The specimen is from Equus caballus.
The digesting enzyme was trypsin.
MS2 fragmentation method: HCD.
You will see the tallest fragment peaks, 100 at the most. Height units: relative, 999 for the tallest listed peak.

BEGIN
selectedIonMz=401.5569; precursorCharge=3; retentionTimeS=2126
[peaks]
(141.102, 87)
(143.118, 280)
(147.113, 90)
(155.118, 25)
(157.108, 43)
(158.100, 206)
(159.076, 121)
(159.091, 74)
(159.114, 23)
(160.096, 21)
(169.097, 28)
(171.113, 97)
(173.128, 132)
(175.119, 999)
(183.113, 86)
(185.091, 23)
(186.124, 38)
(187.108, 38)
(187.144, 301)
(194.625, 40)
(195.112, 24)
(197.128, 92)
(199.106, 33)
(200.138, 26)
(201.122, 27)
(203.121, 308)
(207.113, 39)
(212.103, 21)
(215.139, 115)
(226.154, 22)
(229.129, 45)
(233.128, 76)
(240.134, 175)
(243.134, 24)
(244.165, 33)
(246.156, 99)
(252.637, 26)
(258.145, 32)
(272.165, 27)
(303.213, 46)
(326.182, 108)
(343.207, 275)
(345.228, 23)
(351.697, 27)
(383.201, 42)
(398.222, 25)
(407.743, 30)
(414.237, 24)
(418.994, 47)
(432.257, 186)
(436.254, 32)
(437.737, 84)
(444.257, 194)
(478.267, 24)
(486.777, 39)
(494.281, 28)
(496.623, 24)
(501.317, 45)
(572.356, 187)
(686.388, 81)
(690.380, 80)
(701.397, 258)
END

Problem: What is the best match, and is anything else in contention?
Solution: MVTGLEKTPAR (prob. 99%)

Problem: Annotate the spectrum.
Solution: 175.119 [y1]; 246.156 [y2]; 343.207 [y3]; 444.257 [y4]; 572.356 [y5]; 701.397 [y6]; 407.743 [y7++]; 436.254 [y8++]; 486.777 [y9++]; 157.108 [y1-H2O]; 229.129 [y2-NH3]; 326.182 [y3-NH3]; 478.267 [y9-NH3++]; 203.121 [a2]; 141.102 [int PA-CO]; 143.118 [int GL-CO]; 159.076 [int TG]; 169.097 [int PA]; 171.113 [int GL]; 173.128 [int VT-CO]; 183.113 [int VT-H2O]; 199.106 [int TP]; 201.122 [int VT]; 215.139 [int LE-CO]; 240.134 [int EK-H2O]; 243.134 [int LE]; 258.145 [int EK]

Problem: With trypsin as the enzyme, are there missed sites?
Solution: Uncut after K7; total 1.